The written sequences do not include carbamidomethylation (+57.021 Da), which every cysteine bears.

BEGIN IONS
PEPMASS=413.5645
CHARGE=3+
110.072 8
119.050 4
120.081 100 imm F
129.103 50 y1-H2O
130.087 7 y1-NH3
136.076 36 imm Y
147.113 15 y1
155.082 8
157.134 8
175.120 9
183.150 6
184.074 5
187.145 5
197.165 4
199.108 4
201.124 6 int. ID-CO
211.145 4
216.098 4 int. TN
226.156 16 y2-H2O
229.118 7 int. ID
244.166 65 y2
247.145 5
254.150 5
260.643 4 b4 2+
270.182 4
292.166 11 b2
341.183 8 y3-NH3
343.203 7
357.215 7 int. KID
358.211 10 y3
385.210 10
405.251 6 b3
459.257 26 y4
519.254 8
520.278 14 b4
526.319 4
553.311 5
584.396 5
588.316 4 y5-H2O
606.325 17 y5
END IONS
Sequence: YKIDIFTNPK
Certainty: 99%
Not ruled out: n/a
Mods: none; Calculated mass: 1237.6707 Da; Mass error: +0.8 ppm; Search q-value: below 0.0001; Source protein: Heat shock protein hsp88 (hsp88, O74225); Position in protein: 251-260

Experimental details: Sample source (organism): Neurospora crassa. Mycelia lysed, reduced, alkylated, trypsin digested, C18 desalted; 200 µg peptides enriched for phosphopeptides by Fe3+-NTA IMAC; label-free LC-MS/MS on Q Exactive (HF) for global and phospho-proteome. Sample conditions: strain: FGSC 2489; genotype: wild type; medium: Vogel's salts, pre-grown on 2% sucrose; treatment: D-xylose; dose: 2 mM; time: 2 minute. The proteins had been digested by trypsin.